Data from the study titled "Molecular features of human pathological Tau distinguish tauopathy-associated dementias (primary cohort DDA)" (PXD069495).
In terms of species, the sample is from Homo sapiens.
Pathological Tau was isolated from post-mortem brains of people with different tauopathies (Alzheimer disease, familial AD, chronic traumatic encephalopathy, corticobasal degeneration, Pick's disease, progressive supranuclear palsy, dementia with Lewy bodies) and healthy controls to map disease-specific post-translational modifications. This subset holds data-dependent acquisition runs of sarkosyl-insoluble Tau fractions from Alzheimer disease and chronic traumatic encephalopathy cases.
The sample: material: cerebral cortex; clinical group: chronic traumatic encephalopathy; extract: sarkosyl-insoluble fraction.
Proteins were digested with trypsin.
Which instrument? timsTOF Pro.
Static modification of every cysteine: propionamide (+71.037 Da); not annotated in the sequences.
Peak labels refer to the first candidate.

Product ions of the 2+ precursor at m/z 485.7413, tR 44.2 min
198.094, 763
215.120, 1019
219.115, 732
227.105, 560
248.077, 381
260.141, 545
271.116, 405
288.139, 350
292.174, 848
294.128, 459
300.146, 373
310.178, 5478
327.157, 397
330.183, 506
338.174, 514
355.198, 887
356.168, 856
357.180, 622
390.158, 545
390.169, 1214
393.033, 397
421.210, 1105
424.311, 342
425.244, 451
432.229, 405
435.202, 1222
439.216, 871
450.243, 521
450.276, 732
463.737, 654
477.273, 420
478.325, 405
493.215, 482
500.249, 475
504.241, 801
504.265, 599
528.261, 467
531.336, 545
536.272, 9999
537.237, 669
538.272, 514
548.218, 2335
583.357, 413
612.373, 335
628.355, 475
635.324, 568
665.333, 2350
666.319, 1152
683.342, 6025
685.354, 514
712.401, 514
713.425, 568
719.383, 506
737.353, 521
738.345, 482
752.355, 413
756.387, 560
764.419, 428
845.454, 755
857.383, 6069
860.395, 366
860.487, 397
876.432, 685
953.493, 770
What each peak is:
y2	310.178
y3	439.216
y4	536.272
y5	683.342
y6	857.383
b2	288.139
b3	435.202
y3-H2O	421.210
y5-H2O	665.333
y5-NH3	666.319
a2	260.141
PE internal	227.105
PEY internal	390.169
FPEY internal	537.237
CFPE internal	548.218
Assignment: ICFPEYK
ID confidence: very high, 98%
PTMs: only the fixed ones | Molecular formula: C46H67N9O12S | Intensity explained: 60% | Backbone bonds with an ion: 5 of 6 | Measured neutral mass: 969.468 Da | Termini: one end was not made by the enzyme | Residues the ladder does not order: Y6-K7